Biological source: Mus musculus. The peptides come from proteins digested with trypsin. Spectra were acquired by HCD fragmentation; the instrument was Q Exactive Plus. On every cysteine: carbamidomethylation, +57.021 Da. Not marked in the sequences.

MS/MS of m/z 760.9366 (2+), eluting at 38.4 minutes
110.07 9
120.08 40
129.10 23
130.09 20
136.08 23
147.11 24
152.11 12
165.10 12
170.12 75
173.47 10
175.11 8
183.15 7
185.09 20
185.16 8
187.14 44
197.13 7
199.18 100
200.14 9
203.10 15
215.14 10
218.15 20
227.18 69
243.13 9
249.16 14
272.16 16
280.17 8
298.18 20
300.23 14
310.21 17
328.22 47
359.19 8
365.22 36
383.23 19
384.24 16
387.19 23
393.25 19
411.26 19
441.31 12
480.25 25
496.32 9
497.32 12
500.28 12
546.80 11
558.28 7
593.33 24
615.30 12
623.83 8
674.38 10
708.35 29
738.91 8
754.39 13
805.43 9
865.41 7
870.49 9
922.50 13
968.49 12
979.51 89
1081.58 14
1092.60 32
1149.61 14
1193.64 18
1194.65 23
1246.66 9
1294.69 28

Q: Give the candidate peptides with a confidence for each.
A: LLTTIGK[hydroxyisobutyryl]DLDFAK (fairly high)

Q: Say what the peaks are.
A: 120.08 immonium F, 129.10 y1-H2O, 130.09 y1-NH3, 147.11 y1, 175.11 TT-CO internal, 185.09 TT-H2O internal, 187.14 LT-CO internal, 197.13 LT-H2O internal, 199.18 a2, 200.14 y2-H2O, 203.10 TT internal, 215.14 LT internal, 218.15 y2, 227.18 b2, 272.16 GK[hydroxyisobutyryl] internal, 300.23 a3, 310.21 b3-H2O, 328.22 b3, 365.22 y3, 387.19 GK[hydroxyisobutyryl]D internal, 411.26 b4-H2O, 480.25 y4, 500.28 IGK[hydroxyisobutyryl]D internal, 546.80 y9++, 558.28 K[hydroxyisobutyryl]DLD internal, 593.33 y5, 708.35 y6, 922.50 y7, 979.51 y8, 1092.60 y9, 1193.64 y10, 1194.65 y10 isotope, 1294.69 y11

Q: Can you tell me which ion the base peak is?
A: m/z 199.18 is labelled a2, which refers to the first 2 residues (LL), charge 1+, minus CO.